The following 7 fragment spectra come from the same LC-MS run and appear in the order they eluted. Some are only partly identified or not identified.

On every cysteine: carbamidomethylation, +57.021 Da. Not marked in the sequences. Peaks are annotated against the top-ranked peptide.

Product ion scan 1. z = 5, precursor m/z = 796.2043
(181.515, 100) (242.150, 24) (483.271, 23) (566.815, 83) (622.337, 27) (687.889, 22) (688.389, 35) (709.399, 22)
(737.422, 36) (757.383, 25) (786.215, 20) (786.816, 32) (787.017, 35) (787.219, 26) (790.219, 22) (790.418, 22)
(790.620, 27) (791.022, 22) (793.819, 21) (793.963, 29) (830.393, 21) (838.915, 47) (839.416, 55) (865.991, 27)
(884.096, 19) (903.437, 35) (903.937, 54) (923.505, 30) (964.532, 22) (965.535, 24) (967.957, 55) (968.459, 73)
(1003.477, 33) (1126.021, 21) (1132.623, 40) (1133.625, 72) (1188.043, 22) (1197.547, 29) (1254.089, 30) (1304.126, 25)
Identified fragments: y9 964.53; y11 1132.62; y11++ 566.82; b7 709.40; y12-NH3++ 622.34; b23-NH3++ 1188.04; y9 13C 965.54
Top hit: RPTAPSVPGRGESYGYEEAQDGSLVLQPAPLQHTGVGR
Probability: 60%

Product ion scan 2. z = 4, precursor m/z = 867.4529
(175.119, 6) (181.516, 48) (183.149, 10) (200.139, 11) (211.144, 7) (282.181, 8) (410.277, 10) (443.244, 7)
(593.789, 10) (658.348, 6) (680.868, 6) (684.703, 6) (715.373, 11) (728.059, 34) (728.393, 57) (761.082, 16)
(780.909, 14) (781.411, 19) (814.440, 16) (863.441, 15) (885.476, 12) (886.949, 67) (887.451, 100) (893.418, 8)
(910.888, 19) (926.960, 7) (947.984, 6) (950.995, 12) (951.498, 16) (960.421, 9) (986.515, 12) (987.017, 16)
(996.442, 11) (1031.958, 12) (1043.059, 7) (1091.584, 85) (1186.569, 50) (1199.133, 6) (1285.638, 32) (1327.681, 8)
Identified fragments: y1 175.12; y9 863.44; y13++ 680.87; y15++ 780.91; y17++ 886.95; y18++ 951.00; y19++ 986.52; y20++ 1043.06; y21++ 1091.58; y21+++ 728.06; y22+++ 761.08; b6 715.37; b7 814.44; b8 885.48; b8++ 443.24; b11 1186.57; b11++ 593.79; b12 1285.64; internal-PL-CO 183.15; internal-AK 200.14; internal-PL 211.14; internal-PLA 282.18; internal-PLAK 410.28; y21+++ 13C 728.39; y15++ 13C 781.41; y17++ 13C 887.45; y18++ 13C 951.50; y19++ 13C 987.02
Top hit: RDTLTQVAGEDVPLAKPDAEEVLRPFSGAAASR
Probability: 90%
Backbone bonds with an ion: 13 of 32
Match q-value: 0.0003

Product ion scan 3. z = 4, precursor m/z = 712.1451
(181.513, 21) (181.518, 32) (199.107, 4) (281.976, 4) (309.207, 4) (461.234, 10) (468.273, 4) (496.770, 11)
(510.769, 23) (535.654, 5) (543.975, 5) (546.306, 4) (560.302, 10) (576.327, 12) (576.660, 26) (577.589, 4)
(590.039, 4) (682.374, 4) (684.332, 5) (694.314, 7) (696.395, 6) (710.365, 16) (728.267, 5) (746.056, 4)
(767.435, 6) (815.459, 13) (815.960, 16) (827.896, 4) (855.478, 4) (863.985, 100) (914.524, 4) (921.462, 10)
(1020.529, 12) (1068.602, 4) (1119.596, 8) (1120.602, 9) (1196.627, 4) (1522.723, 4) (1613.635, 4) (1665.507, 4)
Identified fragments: y16++ 815.46; y16+++ 543.98; y17++ 863.99; y17+++ 576.33; y21++ 1068.60; b7 710.37; b9 921.46; b9++ 461.23; b10 1020.53; b10++ 510.77; b11 1119.60; b11++ 560.30; y17-NH3++ 855.48; a7 682.37; y16++ 13C 815.96; b11 13C 1120.60
Top hit: M[Oxidation]ALAAHVPNVVPPPYRPLVVAGAFGTGK
Probability: 60%

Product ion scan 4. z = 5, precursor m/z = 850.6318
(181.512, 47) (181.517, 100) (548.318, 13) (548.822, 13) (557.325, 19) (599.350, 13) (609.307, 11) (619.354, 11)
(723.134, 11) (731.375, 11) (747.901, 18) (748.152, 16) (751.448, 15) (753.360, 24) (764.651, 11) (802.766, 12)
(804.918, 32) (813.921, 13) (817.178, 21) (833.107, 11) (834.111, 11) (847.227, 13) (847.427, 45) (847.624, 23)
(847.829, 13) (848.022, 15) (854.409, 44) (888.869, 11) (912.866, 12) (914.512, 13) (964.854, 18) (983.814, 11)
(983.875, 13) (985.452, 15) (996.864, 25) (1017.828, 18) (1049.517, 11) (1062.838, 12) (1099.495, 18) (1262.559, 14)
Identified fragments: y5 609.31; y7 753.36; y8 854.41; y9 985.45; y10 1099.50; y11 1262.56; b7 751.45; b8 914.51; b10++ 557.33; b10-H2O++ 548.32; parent-NH3^5 847.23; b10-H2O++ 13C 548.82; parent-NH3^5 13C 847.43; parent-NH3^5 13C2 847.62; parent-NH3^5 13C3 847.83
Top hit: LRPELAAYKAPLPFMRPGNKPFDFMVYNMTGSPYAMK
Probability: 90%
Backbone bonds with an ion: 9 of 36
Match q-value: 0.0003

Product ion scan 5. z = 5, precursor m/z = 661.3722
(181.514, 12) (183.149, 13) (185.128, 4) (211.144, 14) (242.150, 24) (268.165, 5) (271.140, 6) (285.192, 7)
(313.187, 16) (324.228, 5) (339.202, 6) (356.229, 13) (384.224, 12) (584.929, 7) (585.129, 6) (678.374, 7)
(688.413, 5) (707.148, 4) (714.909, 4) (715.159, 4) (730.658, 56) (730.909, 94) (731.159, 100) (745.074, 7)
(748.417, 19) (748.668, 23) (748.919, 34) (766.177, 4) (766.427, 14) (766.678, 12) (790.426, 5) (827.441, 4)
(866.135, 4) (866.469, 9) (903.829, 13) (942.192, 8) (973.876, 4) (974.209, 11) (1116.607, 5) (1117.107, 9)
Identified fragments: y19++ 1116.61; y20+++ 790.43; y22+++ 866.14; y23+++ 903.83; y25+++ 973.88; b3 242.15; b4 313.19; b5 384.22; a4 285.19; a5 356.23; y22+++ 13C 866.47; y25+++ 13C 974.21; y19++ 13C 1117.11
Top hit: AGLAAPLLVQHPDTGKILVNFDKEIM[Oxidation]QLVR
Probability: 60%

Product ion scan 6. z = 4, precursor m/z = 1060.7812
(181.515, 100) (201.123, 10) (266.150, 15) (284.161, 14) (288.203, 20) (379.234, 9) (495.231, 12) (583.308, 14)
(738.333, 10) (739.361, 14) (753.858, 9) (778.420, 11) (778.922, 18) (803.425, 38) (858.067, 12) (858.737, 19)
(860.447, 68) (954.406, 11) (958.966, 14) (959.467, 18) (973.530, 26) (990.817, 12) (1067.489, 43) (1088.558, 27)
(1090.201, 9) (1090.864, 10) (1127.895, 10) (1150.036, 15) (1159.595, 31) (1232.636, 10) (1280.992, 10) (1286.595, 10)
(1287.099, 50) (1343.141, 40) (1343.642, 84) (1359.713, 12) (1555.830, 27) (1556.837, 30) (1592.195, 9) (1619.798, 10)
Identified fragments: y2 288.20; y7 803.43; y8 860.45; y9 973.53; y10 1088.56; y11 1159.60; y13 1359.71; y15 1555.83; y15++ 778.42; b6 495.23; b8 738.33; b10 954.41; b11 1067.49; b18++ 958.97; b24++ 1286.60; b24+++ 858.07; b25++ 1343.14; internal-SI 201.12; internal-PVS-H2O 266.15; internal-PVS 284.16; internal-PVSIAD 583.31; y15++ 13C 778.92; b18++ 13C 959.47; b25++ 13C 1343.64; y15 13C 1556.84
Top hit: SGGHGVGWSEIPQYSFKVPAGWDEIPVSIADLGGTEIDLR
Probability: 90%
Backbone bonds with an ion: 14 of 39
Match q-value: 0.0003

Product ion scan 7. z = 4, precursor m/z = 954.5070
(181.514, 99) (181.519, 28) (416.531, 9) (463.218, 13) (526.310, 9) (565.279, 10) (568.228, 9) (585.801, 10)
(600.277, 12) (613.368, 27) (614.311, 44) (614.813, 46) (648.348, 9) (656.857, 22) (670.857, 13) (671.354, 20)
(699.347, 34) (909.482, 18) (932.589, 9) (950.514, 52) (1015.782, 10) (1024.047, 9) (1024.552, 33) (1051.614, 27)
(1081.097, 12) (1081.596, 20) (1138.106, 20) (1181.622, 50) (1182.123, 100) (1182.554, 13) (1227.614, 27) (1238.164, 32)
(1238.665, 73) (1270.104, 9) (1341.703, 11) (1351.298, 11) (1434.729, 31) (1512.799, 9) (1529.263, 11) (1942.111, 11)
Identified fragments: y13 1434.73; y18++ 950.51; y19++ 1024.05; y21++ 1138.11; y22++ 1181.62; y23++ 1238.16; b5 600.28; b6 699.35; b8 909.48; b10++ 585.80; b11 1227.61; b11++ 614.31; b12++ 670.86; a6 671.35; internal-SDLF 463.22; b11++ 13C 614.81; y22++ 13C 1182.12; y23++ 13C 1238.67
Top hit: FLSHDVPLFNGIISDLFPGVVLPKPDYAAMETALK
Probability: 90%
Backbone bonds with an ion: 11 of 34
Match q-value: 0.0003

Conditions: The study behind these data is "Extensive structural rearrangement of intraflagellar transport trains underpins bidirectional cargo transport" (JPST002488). The origin of the sample is Chlamydomonas reinhardtii. Conditions of this sample: strain: CC-4422 (dhc1b-3, mt+); genotype: dhc1b-3 temperature-sensitive dynein-2 heavy chain mutant; material: cilia; treatment: 34 °C for 10 hours, in situ DSSO cross-linking; medium: Tris-acetate-phosphate (TAP); extract: DSSO cross-linked peptides, size exclusion chromatography fraction; fraction: SEC B2. The protease here was trypsin. Instrument = Orbitrap Eclipse.